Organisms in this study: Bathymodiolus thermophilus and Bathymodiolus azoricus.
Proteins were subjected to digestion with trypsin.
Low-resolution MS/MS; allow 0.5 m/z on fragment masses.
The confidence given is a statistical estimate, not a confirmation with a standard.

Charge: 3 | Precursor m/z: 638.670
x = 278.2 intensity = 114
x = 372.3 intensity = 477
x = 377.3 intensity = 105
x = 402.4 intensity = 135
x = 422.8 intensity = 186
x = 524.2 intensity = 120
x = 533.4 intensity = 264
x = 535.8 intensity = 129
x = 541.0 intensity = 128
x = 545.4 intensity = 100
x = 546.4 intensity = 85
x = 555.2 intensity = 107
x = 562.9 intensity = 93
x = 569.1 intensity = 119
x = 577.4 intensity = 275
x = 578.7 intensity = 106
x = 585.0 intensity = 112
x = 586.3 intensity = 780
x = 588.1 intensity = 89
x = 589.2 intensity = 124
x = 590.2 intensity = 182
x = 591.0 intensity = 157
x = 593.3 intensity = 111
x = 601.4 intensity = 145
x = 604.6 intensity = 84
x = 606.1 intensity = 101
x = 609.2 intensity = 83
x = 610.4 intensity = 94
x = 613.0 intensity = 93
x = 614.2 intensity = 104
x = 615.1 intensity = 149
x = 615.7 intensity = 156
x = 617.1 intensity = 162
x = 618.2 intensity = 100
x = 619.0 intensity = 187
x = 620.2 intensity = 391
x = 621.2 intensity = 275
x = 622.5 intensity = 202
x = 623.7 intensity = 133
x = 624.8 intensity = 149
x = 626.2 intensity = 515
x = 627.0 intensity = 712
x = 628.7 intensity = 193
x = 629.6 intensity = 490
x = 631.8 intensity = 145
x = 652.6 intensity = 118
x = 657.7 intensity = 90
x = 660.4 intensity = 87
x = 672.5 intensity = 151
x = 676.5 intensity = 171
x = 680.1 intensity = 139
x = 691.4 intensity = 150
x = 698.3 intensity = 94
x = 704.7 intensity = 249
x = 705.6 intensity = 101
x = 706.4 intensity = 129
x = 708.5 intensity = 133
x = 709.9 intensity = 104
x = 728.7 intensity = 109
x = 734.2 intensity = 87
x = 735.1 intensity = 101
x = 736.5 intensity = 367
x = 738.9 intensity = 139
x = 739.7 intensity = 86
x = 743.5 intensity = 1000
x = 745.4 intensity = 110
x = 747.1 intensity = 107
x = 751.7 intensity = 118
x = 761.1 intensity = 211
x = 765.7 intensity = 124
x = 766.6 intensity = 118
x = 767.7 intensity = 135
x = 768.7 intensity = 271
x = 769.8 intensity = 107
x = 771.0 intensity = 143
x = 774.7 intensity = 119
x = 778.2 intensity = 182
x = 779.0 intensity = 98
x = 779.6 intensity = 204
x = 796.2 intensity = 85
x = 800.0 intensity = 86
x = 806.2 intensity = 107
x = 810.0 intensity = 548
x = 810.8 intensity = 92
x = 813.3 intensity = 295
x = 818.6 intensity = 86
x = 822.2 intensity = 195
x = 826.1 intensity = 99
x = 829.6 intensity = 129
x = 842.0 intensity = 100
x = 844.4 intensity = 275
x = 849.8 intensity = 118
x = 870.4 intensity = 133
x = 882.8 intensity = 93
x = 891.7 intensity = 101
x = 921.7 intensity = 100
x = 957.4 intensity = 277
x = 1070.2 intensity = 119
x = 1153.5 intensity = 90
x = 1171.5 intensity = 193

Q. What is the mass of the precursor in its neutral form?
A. 1912.988 Da, i.e. (m/z − 1.00728) × 3.

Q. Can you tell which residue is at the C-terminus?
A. Arginine (R).

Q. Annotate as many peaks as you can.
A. 402.4 is y3 +LNR, 533.4 is y4 +M, 743.5 is y6 +PL, 372.3 is y6++, 844.4 is y7 +T, 631.8 is y11++, 745.4 is y13++ +LN, 278.2 is b2 +YN, 535.8 is b9++, 1171.5 is b10 +T, 586.3 is b10++, 691.4 is b12++ +PL, 870.4 is b15++ +MLN, 736.5 is y13-H2O++, 626.2 is b11-H2O++, 957.4 is b8 or y8

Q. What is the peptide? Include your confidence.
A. YNFLNSAFLTPLMLNR, probability 0.99

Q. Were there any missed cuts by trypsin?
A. None were missed.

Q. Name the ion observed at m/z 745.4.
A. Peak m/z 745.4 -> y13++: the last 13 residues (LNSAFLTPLMLNR), charge 2+.